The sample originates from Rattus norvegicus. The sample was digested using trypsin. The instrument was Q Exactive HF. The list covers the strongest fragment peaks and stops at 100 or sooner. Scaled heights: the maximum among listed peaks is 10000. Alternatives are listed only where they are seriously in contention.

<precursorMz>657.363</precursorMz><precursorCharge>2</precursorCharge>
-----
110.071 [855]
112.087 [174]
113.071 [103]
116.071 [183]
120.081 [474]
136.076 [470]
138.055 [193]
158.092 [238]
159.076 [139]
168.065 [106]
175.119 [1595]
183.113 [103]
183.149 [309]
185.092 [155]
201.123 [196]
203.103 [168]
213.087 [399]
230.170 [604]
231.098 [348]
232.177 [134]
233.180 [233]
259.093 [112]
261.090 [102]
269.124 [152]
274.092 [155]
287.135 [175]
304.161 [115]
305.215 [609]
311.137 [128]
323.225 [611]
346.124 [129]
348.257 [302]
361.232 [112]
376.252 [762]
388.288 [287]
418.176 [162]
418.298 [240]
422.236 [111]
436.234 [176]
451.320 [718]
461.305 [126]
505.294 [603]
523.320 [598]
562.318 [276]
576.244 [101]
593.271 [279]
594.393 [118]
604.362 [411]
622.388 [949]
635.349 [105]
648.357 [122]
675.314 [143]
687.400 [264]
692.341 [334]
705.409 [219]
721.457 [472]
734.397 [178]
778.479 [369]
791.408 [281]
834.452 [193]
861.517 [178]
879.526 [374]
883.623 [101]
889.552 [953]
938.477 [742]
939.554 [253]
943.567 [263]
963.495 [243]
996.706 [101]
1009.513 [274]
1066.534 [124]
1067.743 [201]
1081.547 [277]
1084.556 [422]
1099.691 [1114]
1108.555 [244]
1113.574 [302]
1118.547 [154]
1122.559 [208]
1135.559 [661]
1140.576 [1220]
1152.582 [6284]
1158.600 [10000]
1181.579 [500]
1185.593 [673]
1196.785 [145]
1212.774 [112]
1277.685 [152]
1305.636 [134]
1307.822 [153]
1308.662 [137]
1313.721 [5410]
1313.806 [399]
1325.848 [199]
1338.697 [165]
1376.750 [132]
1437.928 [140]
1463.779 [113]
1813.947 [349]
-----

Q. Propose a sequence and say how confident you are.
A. (tmtpro)-AFVVGTMER
Match probability: 0.99

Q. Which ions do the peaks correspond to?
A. 112.087 imm R-NH3; 120.081 imm F; 158.092 y1-NH3; 175.119 y1; 287.135 y2-NH3; 304.161 y2; 305.215 whole tag; 348.257 a1; 376.252 b1; 418.176 y3-NH3; 523.320 b2; 576.244 y5-NH3; 593.271 y5; 594.393 a3; 622.388 b3; 648.357 prec-H2O^2; 675.314 y6-NH3; 692.341 y6; 721.457 b4; 778.479 b5; 791.408 y7; 861.517 b6-H2O; 879.526 b6; 938.477 y8; 1313.721 prec

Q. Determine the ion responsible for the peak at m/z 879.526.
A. What appears at m/z 879.526 is b6, namely the first 6 residues (AFVVGT), charge 1+.